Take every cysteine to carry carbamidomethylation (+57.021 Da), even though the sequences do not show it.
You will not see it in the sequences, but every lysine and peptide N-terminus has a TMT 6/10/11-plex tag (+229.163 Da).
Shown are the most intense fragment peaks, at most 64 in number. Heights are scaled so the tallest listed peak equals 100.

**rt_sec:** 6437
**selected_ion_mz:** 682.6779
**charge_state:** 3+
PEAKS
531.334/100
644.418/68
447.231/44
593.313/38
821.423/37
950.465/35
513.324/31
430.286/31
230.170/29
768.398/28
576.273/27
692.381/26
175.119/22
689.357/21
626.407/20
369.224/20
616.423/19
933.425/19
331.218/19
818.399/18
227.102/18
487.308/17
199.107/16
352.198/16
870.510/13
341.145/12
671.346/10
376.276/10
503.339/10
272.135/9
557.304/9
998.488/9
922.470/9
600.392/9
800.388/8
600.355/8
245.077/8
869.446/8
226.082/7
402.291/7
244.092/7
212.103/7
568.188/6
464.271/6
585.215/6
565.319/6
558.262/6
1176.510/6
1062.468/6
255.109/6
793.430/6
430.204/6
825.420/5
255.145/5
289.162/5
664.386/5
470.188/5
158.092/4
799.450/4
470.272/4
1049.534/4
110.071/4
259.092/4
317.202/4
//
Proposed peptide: TVTLPENEDELEGTNR, probability 99%
Modifications: only the fixed ones
Elemental formula: C82[13C]4H141N22[15N]O34
Precursor error: +0.1 ppm
Cleavages seen: 13 of 15
Protein match: DNA-directed RNA polymerase subunit beta (POLR2B, A0A0B8RVL1)
Position in protein: 870-885
Species: Sus scrofa
Precursor neutral mass: 2045.012 Da
Residues the ladder does not order: P5-E6, G13-T14
Ions assigned: y1-NH3 158.09 | y1 175.12 | internal PE-CO 199.11 | internal EN-H2O 226.08 | internal PE 227.10 | tag ion 230.17 | internal EN 244.09 | internal ED 245.08 | y2-NH3 272.14 | y2 289.16 | b1 331.22 | internal PEN 341.15 | a2 402.29 | y4-NH3 430.20 | b2 430.29 | y4 447.23 | internal PENE 470.19 | a3 503.34 | b3-H2O 513.32 | b3 531.33 | y5-H2O 558.26 | y5 576.27 | internal PENED 585.22 | a4 616.42 | b4-H2O 626.41 | b4 644.42 | y6-H2O 671.35 | y6 689.36 | y7-H2O 800.39 | y7 818.40 | b6 870.51 | y8 933.43 | y9 1062.47 | y10 1176.51
Likely interfering peptide: SFEVEEVETPNSTPPR (3+, m/z 683.01): y3 369.22 | b2 464.27 | y4 470.27 | y5 557.30 | b3 593.31 | b4 692.38 | y7 768.40 | b5 821.42 | y8 869.45 | b6 950.47 | y9 998.49 | b7 1049.53

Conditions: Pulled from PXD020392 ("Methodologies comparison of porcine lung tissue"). organism=Sus scrofa domesticus. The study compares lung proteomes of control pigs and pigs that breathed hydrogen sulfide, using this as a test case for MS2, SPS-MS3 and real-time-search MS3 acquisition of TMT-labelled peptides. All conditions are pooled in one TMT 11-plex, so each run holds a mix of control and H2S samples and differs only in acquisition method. Sample details: material: lung tissue; tmt mix: control and hydrogen sulfide inhalation lung samples; fraction: fraction 4. Protease for the digest: trypsin. Instrument = Orbitrap Fusion Lumos; fragmentation = HCD.